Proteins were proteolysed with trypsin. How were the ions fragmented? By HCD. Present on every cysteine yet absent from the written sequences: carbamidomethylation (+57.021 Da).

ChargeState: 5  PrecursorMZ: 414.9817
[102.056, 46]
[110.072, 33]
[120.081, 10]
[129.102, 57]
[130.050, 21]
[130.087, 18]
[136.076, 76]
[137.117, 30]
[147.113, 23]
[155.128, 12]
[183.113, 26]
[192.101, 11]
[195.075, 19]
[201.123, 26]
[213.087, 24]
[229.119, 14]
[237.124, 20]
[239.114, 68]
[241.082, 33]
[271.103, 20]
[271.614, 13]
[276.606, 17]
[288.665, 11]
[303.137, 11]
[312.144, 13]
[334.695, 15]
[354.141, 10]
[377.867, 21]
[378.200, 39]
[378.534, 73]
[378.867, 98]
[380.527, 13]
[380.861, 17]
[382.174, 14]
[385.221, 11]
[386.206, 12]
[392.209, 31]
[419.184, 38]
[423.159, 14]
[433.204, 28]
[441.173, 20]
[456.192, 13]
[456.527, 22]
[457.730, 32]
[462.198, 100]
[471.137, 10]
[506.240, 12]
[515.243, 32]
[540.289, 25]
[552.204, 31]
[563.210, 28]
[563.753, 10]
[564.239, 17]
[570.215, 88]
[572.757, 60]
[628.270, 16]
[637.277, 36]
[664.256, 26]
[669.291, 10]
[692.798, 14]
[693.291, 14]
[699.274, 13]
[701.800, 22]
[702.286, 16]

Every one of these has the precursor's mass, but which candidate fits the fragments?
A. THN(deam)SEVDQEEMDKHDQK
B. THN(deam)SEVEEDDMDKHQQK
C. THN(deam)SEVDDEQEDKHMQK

Chosen: B (THN(deam)SEVEEDDMDKHQQK).

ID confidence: 0.99
Matched peaks:
102.056 → immonium E
110.072 → immonium H
129.102 → y1-H2O
130.087 → y1-NH3
147.113 → y1
239.114 → b2
276.606 → b5-H2O^2
334.695 → y5^2
354.141 → b3
382.174 → y9^3
385.221 → y3-H2O
386.206 → y3-NH3
392.209 → y6^2
423.159 → b4-H2O
441.173 → b4
457.730 → y7^2
506.240 → y8-H2O^2
515.243 → y8^2
540.289 → y4
552.204 → b5-H2O
563.753 → y9-H2O^2
564.239 → y9-NH3^2
570.215 → b5
572.757 → y9^2
628.270 → y10-H2O^2
637.277 → y10^2
669.291 → b6
692.798 → y11-H2O^2
693.291 → y11-NH3^2
701.800 → y11^2